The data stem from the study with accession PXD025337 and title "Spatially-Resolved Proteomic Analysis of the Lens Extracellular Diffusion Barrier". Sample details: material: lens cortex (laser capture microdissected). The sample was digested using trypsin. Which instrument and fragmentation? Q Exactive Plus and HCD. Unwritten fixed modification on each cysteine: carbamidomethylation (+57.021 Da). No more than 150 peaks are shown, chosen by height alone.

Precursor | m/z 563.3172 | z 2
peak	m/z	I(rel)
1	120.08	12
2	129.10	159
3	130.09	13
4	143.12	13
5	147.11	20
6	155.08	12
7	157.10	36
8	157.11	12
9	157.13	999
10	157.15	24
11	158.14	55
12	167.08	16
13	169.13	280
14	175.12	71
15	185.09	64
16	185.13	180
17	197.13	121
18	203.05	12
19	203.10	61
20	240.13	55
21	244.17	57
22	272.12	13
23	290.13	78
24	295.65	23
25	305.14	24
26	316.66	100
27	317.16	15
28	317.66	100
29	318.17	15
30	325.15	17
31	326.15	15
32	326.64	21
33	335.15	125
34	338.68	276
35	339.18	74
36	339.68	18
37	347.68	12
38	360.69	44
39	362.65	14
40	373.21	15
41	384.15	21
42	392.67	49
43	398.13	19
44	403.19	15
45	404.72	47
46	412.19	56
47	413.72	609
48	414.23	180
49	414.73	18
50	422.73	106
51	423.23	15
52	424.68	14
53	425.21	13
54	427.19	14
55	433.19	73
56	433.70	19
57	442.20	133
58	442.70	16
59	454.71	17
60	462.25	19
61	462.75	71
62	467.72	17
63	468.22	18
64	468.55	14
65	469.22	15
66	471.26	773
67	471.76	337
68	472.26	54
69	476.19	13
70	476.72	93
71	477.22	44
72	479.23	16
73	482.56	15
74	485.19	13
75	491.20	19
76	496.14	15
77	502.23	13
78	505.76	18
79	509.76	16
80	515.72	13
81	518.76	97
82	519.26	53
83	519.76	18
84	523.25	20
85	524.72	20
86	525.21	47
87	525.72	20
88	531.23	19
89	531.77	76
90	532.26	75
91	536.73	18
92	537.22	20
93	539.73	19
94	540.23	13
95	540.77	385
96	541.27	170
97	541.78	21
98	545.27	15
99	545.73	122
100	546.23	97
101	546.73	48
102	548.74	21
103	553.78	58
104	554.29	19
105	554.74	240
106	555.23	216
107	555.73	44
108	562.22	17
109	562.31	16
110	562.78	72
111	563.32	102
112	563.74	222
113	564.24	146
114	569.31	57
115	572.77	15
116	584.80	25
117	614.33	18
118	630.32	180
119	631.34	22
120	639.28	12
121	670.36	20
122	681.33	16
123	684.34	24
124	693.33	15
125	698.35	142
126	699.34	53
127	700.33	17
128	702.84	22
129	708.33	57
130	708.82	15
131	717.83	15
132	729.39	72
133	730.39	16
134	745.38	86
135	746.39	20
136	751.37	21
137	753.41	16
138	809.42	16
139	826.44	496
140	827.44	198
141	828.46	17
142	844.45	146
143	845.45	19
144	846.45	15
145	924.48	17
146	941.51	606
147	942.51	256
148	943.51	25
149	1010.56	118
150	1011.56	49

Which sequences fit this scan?
AIPVSREEKP
Estimated probability: 98%
Close rivals: none in contention

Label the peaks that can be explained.
157.13 a2, 471.26 y8^2, 413.72 y7-H2O^2, 941.51 y8, 826.44 y7-H2O, 471.76 y8^2 13C, 169.13 int PV-CO, 942.51 y8 13C, 827.44 y7-H2O 13C, 185.13 b2, 414.23 y7-H2O^2 13C, 844.45 y7, 698.35 int PVSREE, 197.13 int PV, 1010.56 b9, 422.73 y7^2, 563.32 prec^2, 745.38 y6, 462.75 y8-NH3^2, 244.17 y2, 569.31 int PVSRE, 158.14 a2 13C, 472.26 y8^2 13C2, 1011.56 b9 13C, 943.51 y8 13C2, 746.39 y6 13C, 462.25 y8-H2O^2, 414.73 y7-H2O^2 13C2, 924.48 y8-NH3, 423.23 y7^2 13C, 373.21 y3, 502.23 int SREE

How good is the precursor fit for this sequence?
That is an error of +0.8 ppm, since the calculated m/z is 563.3168.

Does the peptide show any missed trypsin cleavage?
Total missed: 1 (after R6).